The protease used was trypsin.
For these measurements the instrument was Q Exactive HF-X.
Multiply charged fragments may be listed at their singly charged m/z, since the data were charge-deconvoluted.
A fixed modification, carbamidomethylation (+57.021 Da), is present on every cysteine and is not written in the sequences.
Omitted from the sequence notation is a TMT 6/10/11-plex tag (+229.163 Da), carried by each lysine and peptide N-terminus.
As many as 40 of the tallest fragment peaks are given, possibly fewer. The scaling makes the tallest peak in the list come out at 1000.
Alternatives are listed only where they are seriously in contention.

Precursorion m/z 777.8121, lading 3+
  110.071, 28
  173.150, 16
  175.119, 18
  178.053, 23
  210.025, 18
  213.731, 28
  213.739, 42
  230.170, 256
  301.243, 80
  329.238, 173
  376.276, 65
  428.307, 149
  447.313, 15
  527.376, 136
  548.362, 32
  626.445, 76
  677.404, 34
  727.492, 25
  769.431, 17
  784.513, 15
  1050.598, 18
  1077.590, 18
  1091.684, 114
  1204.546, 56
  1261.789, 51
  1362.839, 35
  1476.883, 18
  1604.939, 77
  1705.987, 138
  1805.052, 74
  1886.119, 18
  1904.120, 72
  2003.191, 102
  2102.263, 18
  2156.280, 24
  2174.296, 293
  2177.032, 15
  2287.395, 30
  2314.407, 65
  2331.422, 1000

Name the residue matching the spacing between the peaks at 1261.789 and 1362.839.
Gap of 101.050 observed, consistent with residue mass 101.048 for threonine (T).

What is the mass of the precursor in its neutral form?
Evaluating 3 × (m/z − 1.00728) gives 2330.414 Da.

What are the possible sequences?
VVVVTGANTGIGKETAK - 0.99

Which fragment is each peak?
intact tag = 230.170; a1 = 301.243; b1 = 329.238; y1 = 376.276; b2 = 428.307; y2 = 447.313; b3 = 527.376; y3 = 548.362; b4 = 626.445; y4 = 677.404; b5 = 727.492; b6 = 784.513; y6 = 1091.684; y8 = 1261.789; y9 = 1362.839; y10 = 1476.883; y12 = 1604.939; y13 = 1705.987; y14 = 1805.052; y15-H2O = 1886.119; y15 = 1904.120; y16 = 2003.191; prec = 2331.422

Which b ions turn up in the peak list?
b1, b2, b3, b4, b5 and b6.